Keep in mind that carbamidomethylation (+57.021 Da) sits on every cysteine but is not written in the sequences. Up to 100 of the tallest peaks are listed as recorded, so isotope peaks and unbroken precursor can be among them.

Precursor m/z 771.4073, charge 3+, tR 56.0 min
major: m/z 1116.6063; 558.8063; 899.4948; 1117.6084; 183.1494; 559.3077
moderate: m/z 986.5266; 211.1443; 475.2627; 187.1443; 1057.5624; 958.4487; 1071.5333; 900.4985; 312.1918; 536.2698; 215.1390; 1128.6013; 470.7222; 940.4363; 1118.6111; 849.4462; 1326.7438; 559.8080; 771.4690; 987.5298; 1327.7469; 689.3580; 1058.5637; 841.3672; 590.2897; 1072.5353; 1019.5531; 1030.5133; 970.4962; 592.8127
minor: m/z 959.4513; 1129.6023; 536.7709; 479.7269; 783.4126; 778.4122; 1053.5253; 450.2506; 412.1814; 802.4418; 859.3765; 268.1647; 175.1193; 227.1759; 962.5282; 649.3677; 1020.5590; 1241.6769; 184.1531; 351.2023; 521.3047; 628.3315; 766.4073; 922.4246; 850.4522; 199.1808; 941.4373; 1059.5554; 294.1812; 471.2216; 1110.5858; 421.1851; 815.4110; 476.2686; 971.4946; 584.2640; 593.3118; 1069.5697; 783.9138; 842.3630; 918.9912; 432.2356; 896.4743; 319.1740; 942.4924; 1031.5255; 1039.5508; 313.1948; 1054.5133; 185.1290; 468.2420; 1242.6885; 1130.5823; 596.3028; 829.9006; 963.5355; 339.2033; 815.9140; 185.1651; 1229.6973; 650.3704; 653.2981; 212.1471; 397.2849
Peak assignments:
m/z 899.4948: y(9)+
m/z 986.5266: y(10)+
m/z 475.2627: y(5)+
m/z 1057.5624: y(11)+
m/z 958.4487: b(10)+
m/z 1071.5333: b(11)+
m/z 900.4985: y(9)+ isotope
m/z 1128.6013: y(12)+
m/z 940.4363: b(10)-H2O+
m/z 987.5298: y(10)+ isotope
m/z 689.3580: y(7)+
m/z 1058.5637: y(11)+ isotope
m/z 841.3672: b(9)-H2O+
m/z 590.2897: y(6)+
m/z 1072.5353: b(11)+ isotope
m/z 959.4513: b(10)+ isotope
m/z 1129.6023: y(12)+ isotope
m/z 1053.5253: b(11)-H2O+
m/z 450.2506: y(9)++
m/z 412.1814: int. PEQG
m/z 802.4418: y(8)+
m/z 859.3765: b(9)+
m/z 175.1193: y(1)+
m/z 1241.6769: y(13)+
m/z 941.4373: b(10)-H2O+ isotope
m/z 1110.5858: y(12)-H2O+
m/z 476.2686: y(5)+ isotope
m/z 584.2640: b(6)+
m/z 842.3630: b(9)-H2O+ isotope
m/z 319.1740: y(3)+
m/z 1039.5508: y(11)-H2O+
m/z 1054.5133: b(11)-NH3+
m/z 1242.6885: y(13)+ isotope
Suggested sequence: TPEQGASTSVLLAASPLVDGVSGR 98%
Mods: none
Theoretical neutral mass: 2311.2020 Da
Mass error: -0.8 ppm
Bond coverage: 14 of 23
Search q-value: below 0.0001
Organism: Frankia alni
Observed mass: 2311.200 Da
Order taken from the database: T1-A6, S7-S9, G20-V21, S22-G23

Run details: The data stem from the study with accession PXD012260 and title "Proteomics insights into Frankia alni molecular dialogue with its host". Sample from Frankia alni ACN14a. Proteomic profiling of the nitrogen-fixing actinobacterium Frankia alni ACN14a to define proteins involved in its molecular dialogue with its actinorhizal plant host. Sample details: strain: ACN14a. Proteins were proteolysed with trypsin. Data acquired on Q Exactive.